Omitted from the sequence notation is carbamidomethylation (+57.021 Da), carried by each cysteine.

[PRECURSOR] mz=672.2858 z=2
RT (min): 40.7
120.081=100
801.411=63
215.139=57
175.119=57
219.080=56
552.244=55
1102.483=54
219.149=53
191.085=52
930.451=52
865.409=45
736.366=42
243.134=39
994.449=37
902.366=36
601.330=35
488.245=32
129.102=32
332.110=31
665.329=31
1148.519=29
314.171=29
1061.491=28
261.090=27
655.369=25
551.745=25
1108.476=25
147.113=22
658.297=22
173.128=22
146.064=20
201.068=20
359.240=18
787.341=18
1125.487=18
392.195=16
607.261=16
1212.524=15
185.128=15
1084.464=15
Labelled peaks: 175.119: y1 | 191.085: a2 | 201.068: b2-H2O | 219.080: b2 | 314.171: internal EAI | 332.110: b3-H2O | 488.245: y4-CH4SO | 552.244: y4 | 601.330: y5-CH4SO | 665.329: y5 | 736.366: y6 | 801.411: y7-CH4SO | 865.409: y7 | 930.451: y8-CH4SO | 994.449: y8 | 1061.491: y9-CH4SO | 1125.487: y9 | 1148.519: y10-CH4SO | 1212.524: y10
Call: MSMEEAITEM(+15.99)R, 99%
Modifications: oxidation on M10
Monoisotopic mass: 1342.5567 Da
Precursor mass error: +0.3 ppm
Explained intensity: 53%
Bond coverage: 8 of 10
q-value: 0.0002
Neutral mass: 1342.557 Da

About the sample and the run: Experimental condition: organism: Metallosphaera javensis; material: whole cells; treatment: none (host monoculture). The peptides result from digestion with trypsin. The mass spectrometer used was Orbitrap Exploris 480, with HCD as the fragmentation method.